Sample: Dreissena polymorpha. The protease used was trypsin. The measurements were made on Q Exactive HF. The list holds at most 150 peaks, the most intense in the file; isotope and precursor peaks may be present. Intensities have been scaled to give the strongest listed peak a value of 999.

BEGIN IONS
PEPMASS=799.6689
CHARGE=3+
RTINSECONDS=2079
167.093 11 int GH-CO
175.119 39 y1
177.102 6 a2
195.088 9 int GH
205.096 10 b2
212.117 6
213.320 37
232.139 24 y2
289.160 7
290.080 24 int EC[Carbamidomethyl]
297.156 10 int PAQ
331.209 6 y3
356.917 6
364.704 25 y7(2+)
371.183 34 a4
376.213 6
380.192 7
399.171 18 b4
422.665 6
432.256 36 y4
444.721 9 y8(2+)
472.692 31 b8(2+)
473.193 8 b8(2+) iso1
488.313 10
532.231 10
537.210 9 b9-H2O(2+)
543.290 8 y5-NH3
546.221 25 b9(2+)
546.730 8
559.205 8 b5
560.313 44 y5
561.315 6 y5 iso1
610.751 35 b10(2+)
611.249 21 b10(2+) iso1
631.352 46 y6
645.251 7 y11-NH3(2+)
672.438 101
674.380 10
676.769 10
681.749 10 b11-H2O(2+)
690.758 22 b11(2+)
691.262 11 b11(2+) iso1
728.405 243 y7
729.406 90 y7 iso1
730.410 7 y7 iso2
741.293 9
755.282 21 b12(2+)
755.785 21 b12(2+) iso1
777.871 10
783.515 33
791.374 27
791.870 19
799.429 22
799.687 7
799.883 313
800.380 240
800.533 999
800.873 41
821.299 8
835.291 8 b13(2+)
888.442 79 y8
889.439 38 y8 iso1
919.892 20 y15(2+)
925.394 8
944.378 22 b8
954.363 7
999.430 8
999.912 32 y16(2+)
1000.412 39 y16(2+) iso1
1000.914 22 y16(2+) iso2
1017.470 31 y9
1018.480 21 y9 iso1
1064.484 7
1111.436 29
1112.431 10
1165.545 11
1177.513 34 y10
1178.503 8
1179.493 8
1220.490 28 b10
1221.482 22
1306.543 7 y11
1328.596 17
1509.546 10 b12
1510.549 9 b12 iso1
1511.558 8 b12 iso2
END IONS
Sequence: FGGHC[Carbamidomethyl]NRDFEC[Carbamidomethyl]EC[Carbamidomethyl]PAQTVGR
Confidence in the match: very strong, 99%
Runners-up: none
Modified residues: carbamidomethylation on C5, carbamidomethylation on C11 and carbamidomethylation on C13
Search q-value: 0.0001
Observed mass: 2395.985 Da
Residues the ladder does not order: F1-G2, G3-H4, N6-D8